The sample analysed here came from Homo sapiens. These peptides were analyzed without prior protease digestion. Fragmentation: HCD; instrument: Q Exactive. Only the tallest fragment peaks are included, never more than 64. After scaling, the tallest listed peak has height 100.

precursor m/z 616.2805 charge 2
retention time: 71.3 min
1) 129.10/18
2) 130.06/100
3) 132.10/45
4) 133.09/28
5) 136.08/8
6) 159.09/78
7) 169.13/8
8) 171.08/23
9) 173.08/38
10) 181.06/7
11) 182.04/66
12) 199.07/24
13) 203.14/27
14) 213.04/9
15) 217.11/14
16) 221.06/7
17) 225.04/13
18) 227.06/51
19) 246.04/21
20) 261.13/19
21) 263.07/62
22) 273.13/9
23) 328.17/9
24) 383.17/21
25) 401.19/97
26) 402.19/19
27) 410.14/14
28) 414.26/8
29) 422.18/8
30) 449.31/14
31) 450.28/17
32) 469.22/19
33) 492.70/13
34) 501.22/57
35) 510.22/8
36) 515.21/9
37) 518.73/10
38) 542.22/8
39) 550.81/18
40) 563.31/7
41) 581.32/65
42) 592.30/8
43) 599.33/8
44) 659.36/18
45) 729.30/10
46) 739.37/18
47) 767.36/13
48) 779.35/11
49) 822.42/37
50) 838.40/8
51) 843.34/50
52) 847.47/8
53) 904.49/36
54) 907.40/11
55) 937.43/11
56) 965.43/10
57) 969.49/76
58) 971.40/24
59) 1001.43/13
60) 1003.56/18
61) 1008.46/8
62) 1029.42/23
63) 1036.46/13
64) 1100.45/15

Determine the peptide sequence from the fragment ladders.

The precursor's neutral mass is 1230.546 Da, given m/z 616.2805 and charge 2+.

Stepping through the y ions from the C-terminus, beginning from water plus a proton (19.018):
y1 132.10: +113.08 = L/I
y2 203.14: +71.04 = A
y(n) 659.36: +456.22 = residues left unassigned
y(n) 822.42: +163.06 = Y
y(n) 969.49: +147.07 = F
Step from the last y ion to MH+: 262.06 = perhaps D + M(+15.99), or M + M (order unknown)

From the N-terminus, the b series, with one proton (1.007) as its origin:
b2 263.07: +262.06 = perhaps D + M(+15.99), or M + M (order unknown)
b3 410.14: +147.07 = F
b5 729.30: +319.16 = perhaps R + Y (order unknown)
b6 843.34: +114.04 = N
b7 1029.42: +186.08 = W
b8 1100.45: +71.03 = A
The gap from the last b ion to the whole peptide (MH+, less water) is 113.09, which corresponds to L/I

Between the cleavages of b 729.30 and y 659.36, by the precursor mass: 156.10 = R

Together the steps give {262.06}FYRNWAL, with each open stretch written as its mass. L stands for leucine or isoleucine, which have the same mass.

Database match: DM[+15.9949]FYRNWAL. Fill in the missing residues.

Gap 262.06 -> DM[+15.9949] (262.062)
Calculated mass 1230.549 Da; observed 1230.546 Da.

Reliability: very high, 99%
Ions assigned:
- 132.10: y1
- 136.08: Imm-Y
- 159.09: Imm-W
- 199.07: b2-64
- 203.14: y2
- 263.07: b2
- 410.14: b3
- 422.18: b6^2
- 515.21: b7^2
- 542.22: b8-17^2
- 659.36: y5
- 729.30: b5
- 779.35: b6-64
- 822.42: y6
- 843.34: b6
- 965.43: b7-64
- 969.49: y7
- 1001.43: a7
- 1029.42: b7
- 1036.46: b8-64
- 1100.45: b8
Another precursor seems to contribute: MPVGPDAILRY (2+, m/z 616.33): b3 328.17, y7 847.47, y8 904.49, y9 1003.56